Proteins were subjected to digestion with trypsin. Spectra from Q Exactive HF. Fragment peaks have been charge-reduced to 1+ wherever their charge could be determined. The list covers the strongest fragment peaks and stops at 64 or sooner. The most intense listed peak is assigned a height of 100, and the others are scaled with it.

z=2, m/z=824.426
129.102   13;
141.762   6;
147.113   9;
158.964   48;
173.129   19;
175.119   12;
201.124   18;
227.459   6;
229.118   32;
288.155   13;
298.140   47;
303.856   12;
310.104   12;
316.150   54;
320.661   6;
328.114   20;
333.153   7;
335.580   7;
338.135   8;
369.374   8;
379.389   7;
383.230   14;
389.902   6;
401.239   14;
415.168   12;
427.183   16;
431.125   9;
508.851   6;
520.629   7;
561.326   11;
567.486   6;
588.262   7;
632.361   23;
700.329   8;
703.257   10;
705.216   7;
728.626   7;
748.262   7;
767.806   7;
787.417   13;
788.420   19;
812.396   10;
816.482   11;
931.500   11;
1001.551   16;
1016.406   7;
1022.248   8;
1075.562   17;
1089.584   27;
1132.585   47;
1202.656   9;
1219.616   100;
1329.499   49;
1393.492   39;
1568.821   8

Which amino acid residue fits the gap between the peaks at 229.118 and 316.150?
Measured gap 87.032 versus residue mass 87.032: a match to serine (S).

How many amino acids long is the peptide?
The peptide has 17 residues.

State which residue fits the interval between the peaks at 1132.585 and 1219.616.
Spacing 87.031 -> serine (S), residue mass 87.032.

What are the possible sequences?
- LDSISGGSDALAEVSVK (firm, 99%)

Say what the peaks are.
147.113 y1+, 561.326 y5+, 632.361 y6+, 816.482 y8+, 1075.562 y11+, 1132.585 y12+, 1219.616 y13+, 229.118 b2+, 316.150 b3+, 129.102 y1-H2O+, 298.140 b3-H2O+, 201.124 a2+, 288.155 a3+

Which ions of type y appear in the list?
y1, y5, y6, y8, y11, y12 and y13.

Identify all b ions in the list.
b2 and b3.

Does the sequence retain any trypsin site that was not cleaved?
Missed cleavages: none.